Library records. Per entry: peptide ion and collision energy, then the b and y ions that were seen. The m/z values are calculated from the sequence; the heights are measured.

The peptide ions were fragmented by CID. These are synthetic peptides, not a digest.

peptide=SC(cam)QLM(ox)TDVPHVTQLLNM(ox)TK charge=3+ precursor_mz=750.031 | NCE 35
248.160 150 y2
376.129 120 b3
395.196 20 y3
432.236 30 y7(2+)
489.213 150 b4
509.239 70 y4
532.294 30 y9(2+)
593.255 30 b10(2+)
600.824 120 y10(2+)
622.323 50 y5
636.248 130 b5
642.789 80 b11(2+)
649.350 889 y11(2+)
693.313 40 b12(2+)
698.884 909 y12(2+)
735.407 90 y6
737.296 60 b6
756.398 20 y13(2+)
806.922 569 y14(2+)
813.884 40 b14(2+)
852.323 260 b7
863.466 40 y7
870.426 60 b15(2+)
880.440 939 y15(2+)
936.982 999 y16(2+)
951.391 160 b8
964.513 160 y8
1001.011 999 y17(2+)
1051.489 40 b18(2+)
1063.582 50 y9
1200.641 10 y10
1297.693 90 y11
1396.762 10 y12

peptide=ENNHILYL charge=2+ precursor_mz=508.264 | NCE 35
244.093 20 b2
295.165 999 y2
361.185 20 b6(2+)
386.721 10 y6(2+)
408.249 80 y3
442.717 699 b7(2+)
443.743 200 y7(2+)
495.195 30 b4
521.333 20 y4
608.279 80 b5
658.392 20 y5
721.363 859 b6
772.435 30 y6
884.426 539 b7
886.478 20 y7

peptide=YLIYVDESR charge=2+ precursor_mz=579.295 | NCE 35
262.151 30 y2
277.155 599 b2
390.239 230 b3
391.194 80 y3
441.222 130 y7(2+)
497.764 10 y8(2+)
506.221 270 y4
553.302 110 b4
605.289 320 y5
652.370 130 b5
767.397 40 b6
768.352 999 y6
881.436 949 y7
896.440 20 b7
994.520 20 y8

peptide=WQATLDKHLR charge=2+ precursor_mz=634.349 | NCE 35
288.203 63 y2
315.145 222 b2
386.182 111 b3
425.262 254 y3
441.761 16 y7(2+)
477.280 270 y8(2+)
487.230 48 b4
541.309 301 y9(2+)
547.293 63 b9(2+)
553.357 507 y4
600.314 48 b5
668.384 206 y5
715.341 143 b6
781.468 174 y6
843.436 79 b7
882.516 349 y7
953.553 999 y8
1081.611 32 y9
1093.579 111 b9

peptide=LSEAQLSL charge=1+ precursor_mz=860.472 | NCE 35
330.166 30 b3
401.203 70 b4
460.277 70 y4
529.262 390 b5
531.314 70 y5
642.346 999 b6
660.356 40 y6
729.378 649 b7
747.388 100 y7

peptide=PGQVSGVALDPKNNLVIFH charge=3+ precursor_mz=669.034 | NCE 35
283.140 90 b3
303.145 80 y2
382.208 60 b4
416.229 60 y3
428.737 20 y7(2+)
469.241 30 b5
492.785 30 y8(2+)
515.298 40 y4
526.262 20 b6
541.311 999 y9(2+)
598.825 40 y10(2+)
625.330 100 b7
628.382 10 y5
632.338 10 b13(2+)
655.367 30 y11(2+)
689.360 10 b14(2+)
690.885 90 y12(2+)
696.367 50 b8
740.420 40 y13(2+)
742.425 10 y6
745.902 20 b15(2+)
768.930 170 y14(2+)
795.436 40 b16(2+)
809.452 70 b9
812.446 430 y15(2+)
851.978 30 b17(2+)
856.468 70 y7
861.981 340 y16(2+)
924.479 639 b10
926.010 450 y17(2+)
954.521 230 y18(2+)
1081.615 80 y9

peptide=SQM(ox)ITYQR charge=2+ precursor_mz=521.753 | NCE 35
175.119 60 y1
216.098 370 b2
303.178 120 y2
363.133 210 b3
414.208 110 y6(2+)
466.241 320 y3
476.217 260 b4
478.237 70 y7(2+)
567.289 659 y4
577.265 120 b5
680.373 519 y5
740.328 50 b6
827.408 999 y6
868.387 80 b7

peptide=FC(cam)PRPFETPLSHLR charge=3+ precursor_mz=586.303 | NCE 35
308.106 110 b2
361.719 90 y6(2+)
412.243 90 y7(2+)
425.262 20 y3
467.716 10 b7(2+)
512.294 80 y4
518.239 60 b8(2+)
623.308 20 b10(2+)
625.378 30 y5
722.431 120 y6
725.402 999 y12(2+)
805.381 30 b6
823.478 20 y7
934.424 50 b7
1035.472 50 b8